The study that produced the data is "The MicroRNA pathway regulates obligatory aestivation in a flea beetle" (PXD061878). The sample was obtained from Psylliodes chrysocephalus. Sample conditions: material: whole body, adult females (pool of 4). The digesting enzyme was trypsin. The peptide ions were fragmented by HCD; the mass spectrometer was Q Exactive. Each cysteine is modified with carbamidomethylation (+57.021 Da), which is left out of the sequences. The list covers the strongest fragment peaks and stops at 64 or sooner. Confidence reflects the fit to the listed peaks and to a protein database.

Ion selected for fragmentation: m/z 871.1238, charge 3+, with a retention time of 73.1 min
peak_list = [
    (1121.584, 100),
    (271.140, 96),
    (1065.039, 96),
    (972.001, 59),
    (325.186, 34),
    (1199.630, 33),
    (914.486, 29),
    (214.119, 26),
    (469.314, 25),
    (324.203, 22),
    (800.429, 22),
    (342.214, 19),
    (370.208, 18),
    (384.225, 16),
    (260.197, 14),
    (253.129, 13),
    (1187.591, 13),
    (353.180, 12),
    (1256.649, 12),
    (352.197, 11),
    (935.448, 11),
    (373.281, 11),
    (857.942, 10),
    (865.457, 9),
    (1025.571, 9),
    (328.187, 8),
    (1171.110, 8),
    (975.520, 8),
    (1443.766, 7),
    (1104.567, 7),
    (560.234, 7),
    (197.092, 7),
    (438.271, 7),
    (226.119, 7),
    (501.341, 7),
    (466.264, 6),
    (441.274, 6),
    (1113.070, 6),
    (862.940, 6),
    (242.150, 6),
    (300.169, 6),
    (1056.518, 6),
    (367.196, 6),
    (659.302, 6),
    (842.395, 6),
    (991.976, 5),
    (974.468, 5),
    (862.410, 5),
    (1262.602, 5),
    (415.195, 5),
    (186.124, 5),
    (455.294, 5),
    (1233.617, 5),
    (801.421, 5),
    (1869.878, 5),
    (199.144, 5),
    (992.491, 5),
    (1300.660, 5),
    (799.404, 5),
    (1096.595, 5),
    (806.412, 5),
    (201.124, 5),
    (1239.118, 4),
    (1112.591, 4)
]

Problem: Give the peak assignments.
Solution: 260.20 [y2], 373.28 [y3], 501.34 [y4], 975.52 [y8], 1104.57 [y9], 1233.62 [y10], 800.43 [y13^2], 857.94 [y14^2], 914.49 [y15^2], 972.00 [y16^2], 1065.04 [y17^2], 1121.58 [y18^2], 1171.11 [y19^2], 1199.63 [y20^2], 1256.65 [y21^2], 214.12 [b2], 271.14 [b3], 370.21 [b4], 1056.52 [y17-NH3^2], 1113.07 [y18-NH3^2], 197.09 [b2-NH3], 253.13 [b3-H2O], 352.20 [b4-H2O], 353.18 [b4-NH3], 466.26 [b5-NH3], 186.12 [a2], 342.21 [a4], 865.46 [precursor-NH3^3], 201.12 [SL internal], 242.15 [LQ internal], 300.17 [LW internal], 384.23 [NGVL internal], 415.20 [LWD internal]

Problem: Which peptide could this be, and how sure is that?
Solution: VNGVLWDLDRPLEENCSLQLLK [almost certain, 99%]

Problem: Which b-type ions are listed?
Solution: b2, b3 and b4.

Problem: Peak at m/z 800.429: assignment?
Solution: The ion at m/z 800.429 is y13^2, corresponding to the last 13 residues (RPLEENCSLQLLK), charge 2+.

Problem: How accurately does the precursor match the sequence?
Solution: The m/z calculates to 871.1231, so the error is +0.8 ppm.